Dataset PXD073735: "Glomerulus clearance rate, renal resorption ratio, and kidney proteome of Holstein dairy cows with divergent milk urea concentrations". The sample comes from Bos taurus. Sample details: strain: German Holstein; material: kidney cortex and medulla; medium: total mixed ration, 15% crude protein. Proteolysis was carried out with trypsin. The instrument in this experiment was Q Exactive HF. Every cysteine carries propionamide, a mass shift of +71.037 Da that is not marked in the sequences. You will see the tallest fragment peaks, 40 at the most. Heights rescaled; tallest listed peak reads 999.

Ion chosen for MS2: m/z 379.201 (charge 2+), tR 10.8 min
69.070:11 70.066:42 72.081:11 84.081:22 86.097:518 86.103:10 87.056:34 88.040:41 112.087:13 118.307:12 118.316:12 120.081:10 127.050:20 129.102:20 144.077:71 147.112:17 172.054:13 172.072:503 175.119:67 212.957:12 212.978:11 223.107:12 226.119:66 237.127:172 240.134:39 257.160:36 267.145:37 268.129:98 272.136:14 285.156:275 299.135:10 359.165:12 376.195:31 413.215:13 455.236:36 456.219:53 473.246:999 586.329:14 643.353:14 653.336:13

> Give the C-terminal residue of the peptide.
Residue: arginine (R).

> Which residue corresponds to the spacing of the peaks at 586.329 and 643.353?
With a residue mass of 57.021, glycine (G) matches the gap of 57.024.

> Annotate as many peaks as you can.
175.119 = y1 +R, 376.195 = y3 +SN, 473.246 = y4 +P, 237.127 = y4²⁺, 586.329 = y5 +I, 643.353 = y6 +G, 172.072 = b2 +NG, 285.156 = b3 +I, 272.136 = y2-NH3, 359.165 = y3-NH3, 455.236 = y4-H2O, 456.219 = y4-NH3, 267.145 = b3-H2O, 268.129 = b3-NH3, 87.056 = a1, 144.077 = a2, 257.160 = a3, 299.135 = int PSN, 70.066 = imm P, 86.097 = imm L/I, 112.087 = imm R-NH3

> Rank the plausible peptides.
NGIPSNR (high)

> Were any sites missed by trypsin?
There are none.

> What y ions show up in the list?
y1, y3, y4, y5 and y6.